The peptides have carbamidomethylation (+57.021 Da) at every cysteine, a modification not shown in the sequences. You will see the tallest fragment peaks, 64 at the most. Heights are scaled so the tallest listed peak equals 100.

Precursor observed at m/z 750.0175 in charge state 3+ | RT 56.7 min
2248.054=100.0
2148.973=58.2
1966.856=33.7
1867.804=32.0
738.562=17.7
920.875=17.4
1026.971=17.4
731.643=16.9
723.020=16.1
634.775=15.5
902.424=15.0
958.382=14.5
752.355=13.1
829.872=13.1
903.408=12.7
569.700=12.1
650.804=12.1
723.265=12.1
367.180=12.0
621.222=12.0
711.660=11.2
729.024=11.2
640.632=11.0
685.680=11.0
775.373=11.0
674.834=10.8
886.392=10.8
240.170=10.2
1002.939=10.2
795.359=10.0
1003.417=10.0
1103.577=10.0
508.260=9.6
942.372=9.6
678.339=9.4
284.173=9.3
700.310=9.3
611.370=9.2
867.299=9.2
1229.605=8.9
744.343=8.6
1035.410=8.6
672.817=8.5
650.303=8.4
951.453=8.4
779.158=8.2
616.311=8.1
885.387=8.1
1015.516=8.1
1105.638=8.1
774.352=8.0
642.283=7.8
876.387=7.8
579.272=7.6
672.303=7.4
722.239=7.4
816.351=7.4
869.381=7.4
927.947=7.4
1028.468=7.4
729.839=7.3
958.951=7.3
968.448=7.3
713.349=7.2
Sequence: VPAIM[+15.9949]MNMDDVLQTHHDHK (about even, 50%); or VPAIMM[+15.9949]NMDDVLQTHHDHK (about even, 45%); or VPAIMMNM[+15.9949]DDVLQTHHDHK (less likely, 5%)
These differ only in where the modification sits.
Protein: Thyroxine-binding globulin (LOC116062600, A0A8D0AEU3) | Precursor neutral mass: 2247.031 Da
Fragment annotation (best match):
2148.973  y18
1867.804  y15
902.424  y7
886.392  b8-H2O
240.170  a3
795.359  y13^2+
508.260  y8^2+
284.173  y2
1229.605  y10
744.343  precursor-NH3^3+
672.817  y11^2+
885.387  y7-NH3
1015.516  y8
774.352  y6
729.839  y12-NH3^2+

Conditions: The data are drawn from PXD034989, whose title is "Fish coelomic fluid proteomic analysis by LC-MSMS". Protease: trypsin. Measurements were performed with timsTOF Pro as the instrument.